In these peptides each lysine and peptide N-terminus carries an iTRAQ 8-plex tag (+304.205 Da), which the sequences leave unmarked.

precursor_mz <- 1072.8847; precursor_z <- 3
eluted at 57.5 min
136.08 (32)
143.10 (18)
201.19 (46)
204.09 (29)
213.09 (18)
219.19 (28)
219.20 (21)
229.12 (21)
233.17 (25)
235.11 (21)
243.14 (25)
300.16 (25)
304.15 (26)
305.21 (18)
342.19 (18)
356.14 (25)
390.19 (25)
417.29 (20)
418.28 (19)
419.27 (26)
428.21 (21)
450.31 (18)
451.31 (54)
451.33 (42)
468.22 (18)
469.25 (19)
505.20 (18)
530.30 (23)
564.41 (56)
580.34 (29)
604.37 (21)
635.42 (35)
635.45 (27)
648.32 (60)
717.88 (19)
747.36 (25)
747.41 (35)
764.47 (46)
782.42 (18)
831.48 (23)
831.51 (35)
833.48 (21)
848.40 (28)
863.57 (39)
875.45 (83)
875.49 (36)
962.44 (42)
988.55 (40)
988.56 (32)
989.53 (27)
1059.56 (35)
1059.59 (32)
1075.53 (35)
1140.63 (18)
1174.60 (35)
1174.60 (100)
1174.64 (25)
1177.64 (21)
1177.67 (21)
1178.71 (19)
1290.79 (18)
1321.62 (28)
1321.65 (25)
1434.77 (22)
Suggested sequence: NNDVQLADFIESEFLGEQVEAIK
Confidence: 99%
Calculated mass: 3215.6811 Da | Precursor mass error: -15.2 ppm | Bond coverage: 14 of 22 | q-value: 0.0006 | Order not fixed by the main ion series: N1-D3, E11-L15, G16-Q18
Fragment annotation: b5 875.45, b3 648.32, y2 564.41, y1 451.31, y4 764.47, b6 988.55, y5 863.57, b8 1174.60, b4 747.41, b7 1059.56, y8-H2O++ 580.34, y3 635.45, int. LAD 300.16, b9 1321.65, b10 1434.77, int. QLAD 428.21, y8 1177.67, intact tag 305.21

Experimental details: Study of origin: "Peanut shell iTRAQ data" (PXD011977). The biological material was derived from Arachis hypogaea. The sample: run type: fraction series; material: shell; extract: high-pH reversed-phase peptide fraction; itraq channels: mixed treatment conditions. Protease used: trypsin. The instrument used was TripleTOF 5600.